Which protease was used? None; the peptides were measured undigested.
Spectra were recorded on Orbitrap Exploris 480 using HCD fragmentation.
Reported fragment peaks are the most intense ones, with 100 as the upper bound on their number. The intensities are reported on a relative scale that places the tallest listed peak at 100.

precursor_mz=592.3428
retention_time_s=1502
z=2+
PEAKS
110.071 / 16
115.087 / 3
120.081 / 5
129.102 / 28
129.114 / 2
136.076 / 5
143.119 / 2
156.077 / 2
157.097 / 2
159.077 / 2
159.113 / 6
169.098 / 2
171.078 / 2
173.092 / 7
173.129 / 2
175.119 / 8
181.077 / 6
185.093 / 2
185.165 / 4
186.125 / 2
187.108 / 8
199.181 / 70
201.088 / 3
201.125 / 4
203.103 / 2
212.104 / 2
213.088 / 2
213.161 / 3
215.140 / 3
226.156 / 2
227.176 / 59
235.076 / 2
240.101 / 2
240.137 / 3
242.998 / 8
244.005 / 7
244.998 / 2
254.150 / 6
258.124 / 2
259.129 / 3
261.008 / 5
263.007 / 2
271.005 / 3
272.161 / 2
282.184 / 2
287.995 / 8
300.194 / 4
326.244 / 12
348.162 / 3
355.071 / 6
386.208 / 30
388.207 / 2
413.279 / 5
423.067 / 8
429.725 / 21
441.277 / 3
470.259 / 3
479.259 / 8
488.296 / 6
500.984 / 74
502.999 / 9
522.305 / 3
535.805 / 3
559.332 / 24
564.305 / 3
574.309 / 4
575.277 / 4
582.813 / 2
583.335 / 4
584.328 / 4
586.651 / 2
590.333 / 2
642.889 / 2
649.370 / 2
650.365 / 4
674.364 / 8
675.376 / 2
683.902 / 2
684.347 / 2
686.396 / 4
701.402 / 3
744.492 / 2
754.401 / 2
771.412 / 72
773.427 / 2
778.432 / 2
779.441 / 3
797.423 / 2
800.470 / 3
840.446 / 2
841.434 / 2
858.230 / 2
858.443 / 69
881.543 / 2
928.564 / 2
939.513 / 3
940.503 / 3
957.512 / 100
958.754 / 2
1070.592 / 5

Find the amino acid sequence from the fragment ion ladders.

The precursor m/z of 592.3428 at charge 2+ translates to a neutral mass of 1182.671 Da.

y fragments, read from the C-terminus, starting with one water and one proton (19.018):
y1 175.119: +156.101 = R
y ion 488.296: +313.177 = an unassigned stretch
y ion 559.332: +71.036 = A
y ion 674.364: +115.032 = D
y ion 771.412: +97.048 = P
y ion 858.443: +87.031 = S
y ion 957.512: +99.069 = V
y ion 1070.592: +113.080 = L/I
The whole peptide (MH+) lies 113.09 above the last y ion, matching L/I

b ladder (N-terminus first), start = proton (1.007):
b2 227.176: +226.169 = a gap consistent with L/I + L/I
b3 326.244: +99.068 = V
b4 413.279: +87.035 = S

Putting the steps together: LLVSPDA[313.177]R. This is not a full sequence. Leu and Ile weigh the same, so both are written L.

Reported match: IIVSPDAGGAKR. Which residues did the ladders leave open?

GGAK weighs 313.175, for the gap of 313.177.
Peptide mass: 1182.672 Da (calculated).

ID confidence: 0.99
Peak identities:
- 129.114: imm R
- 157.097: internal SP-28
- 159.113: internal VS-28
- 169.098: internal VS-18
- 175.119: y1
- 185.093: internal SP
- 185.165: internal IV-28
- 187.108: internal VS
- 199.181: a2
- 213.088: internal PD
- 213.161: internal IV
- 227.176: b2
- 282.184: internal IVS-18
- 300.194: internal IVS
- 326.244: b3
- 386.208: y8^2
- 413.279: b4
- 429.725: y9^2
- 470.259: y10-18^2
- 479.259: y10^2
- 488.296: y5
- 535.805: y11^2
- 559.332: y6
- 583.335: precursor-18^2
- 674.364: y7
- 771.412: y8
- 858.443: y9
- 957.512: y10
- 1070.592: y11